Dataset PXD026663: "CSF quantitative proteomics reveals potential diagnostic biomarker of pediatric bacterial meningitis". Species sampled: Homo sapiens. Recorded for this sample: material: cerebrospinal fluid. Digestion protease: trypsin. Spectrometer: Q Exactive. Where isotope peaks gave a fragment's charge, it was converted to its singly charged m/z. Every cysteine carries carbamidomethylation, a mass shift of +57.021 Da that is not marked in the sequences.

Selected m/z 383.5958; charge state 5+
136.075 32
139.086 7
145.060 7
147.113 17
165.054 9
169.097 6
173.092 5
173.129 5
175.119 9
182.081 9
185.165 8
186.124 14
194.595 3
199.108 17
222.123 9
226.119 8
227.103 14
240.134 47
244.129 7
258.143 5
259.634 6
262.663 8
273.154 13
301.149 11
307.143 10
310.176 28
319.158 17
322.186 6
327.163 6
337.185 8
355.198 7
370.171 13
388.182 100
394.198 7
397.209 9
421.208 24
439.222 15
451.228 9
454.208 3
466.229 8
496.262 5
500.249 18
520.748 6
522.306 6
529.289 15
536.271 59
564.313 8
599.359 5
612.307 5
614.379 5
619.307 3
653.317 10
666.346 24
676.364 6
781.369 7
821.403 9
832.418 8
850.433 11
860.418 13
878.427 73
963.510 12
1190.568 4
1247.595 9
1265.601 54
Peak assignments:
  182.081 y1 +Y
  310.176 y2 +K
  439.222 y3 +E
  536.271 y4 +P
  821.403 y14^2
  145.060 b2 +SG
  273.154 b3 +K
  388.182 b4 +D
  194.595 b4^2
  520.748 b9^2
  1265.601 b12 +PAG
  421.208 y3-H2O
  259.634 y4-H2O^2
  370.171 b4-H2O
  1190.568 b11-H2O
  1247.595 b12-H2O
  169.097 int. PA
  186.124 int. GK
  199.108 int. PE-CO
  226.119 int. PAG
  227.103 int. PE
  240.134 int. EK-H2O
  244.129 int. KD
  258.143 int. EK
  301.149 int. GKD
  337.185 int. PEK-H2O
  355.198 int. PEK
  397.209 int. GLPE
  653.317 int. PN[Deamidated]HFR
  136.075 Y immonium
Interpretation: SGKDPN[Deamidated]HFRPAGLPEKY
Match confidence: 90%
Mods: deamidation on N6; Molecular formula: C86H128N24O26; Calculated monoisotopic mass: 1912.9432 Da; Cleavages seen: 9 of 16; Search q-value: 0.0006; Protein: Serum amyloid A-1 protein (SAA1, P0DJI8); Residues: 106-122